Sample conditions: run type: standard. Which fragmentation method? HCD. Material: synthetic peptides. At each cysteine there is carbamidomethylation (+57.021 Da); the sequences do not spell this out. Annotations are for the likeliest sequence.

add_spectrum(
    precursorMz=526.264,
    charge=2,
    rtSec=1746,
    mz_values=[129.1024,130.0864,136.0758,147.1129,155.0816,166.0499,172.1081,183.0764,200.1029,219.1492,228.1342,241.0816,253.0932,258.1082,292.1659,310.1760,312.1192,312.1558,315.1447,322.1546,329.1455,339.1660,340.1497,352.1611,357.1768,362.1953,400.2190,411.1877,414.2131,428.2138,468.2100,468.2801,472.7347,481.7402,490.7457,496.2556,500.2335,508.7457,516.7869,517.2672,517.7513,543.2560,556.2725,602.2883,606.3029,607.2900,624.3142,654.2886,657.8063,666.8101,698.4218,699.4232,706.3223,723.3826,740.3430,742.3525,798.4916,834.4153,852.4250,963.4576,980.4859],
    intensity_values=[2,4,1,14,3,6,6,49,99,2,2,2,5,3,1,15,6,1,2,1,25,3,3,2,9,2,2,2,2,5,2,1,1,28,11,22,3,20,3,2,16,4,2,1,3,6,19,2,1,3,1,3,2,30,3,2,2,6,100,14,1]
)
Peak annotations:
129.1024,y1-H2O
130.0864,y1-NH3
136.0758,immonium Y
147.1129,y1
172.1081,a2
183.0764,b2-NH3
200.1029,b2
228.1342,internal VQ
258.1082,internal QE
292.1659,y2-H2O
310.1760,y2
312.1192,b3-NH3
315.1447,internal QW
329.1455,b3
339.1660,internal QEV-H2O
357.1768,internal QEV
362.1953,y5(2+)
400.2190,a4
411.1877,b4-NH3
414.2131,internal VQW
428.2138,b4
481.7402,y7-H2O(2+)
490.7457,y7(2+)
496.2556,y3
517.7513,parent-NH3(2+)
543.2560,internal EVQW
556.2725,b5
606.3029,y4-H2O
607.2900,y4-NH3
624.3142,y4
723.3826,y5
742.3525,b6
834.4153,y6-H2O
852.4250,y6
963.4576,y7-NH3
980.4859,y7
Match: AQEVQWYK
Match confidence: 0.99
Molecular formula: C49H70N12O14
Share of listed intensity explained: 87%
Neutral mass: 1050.513 Da
Stretches of unproven order: none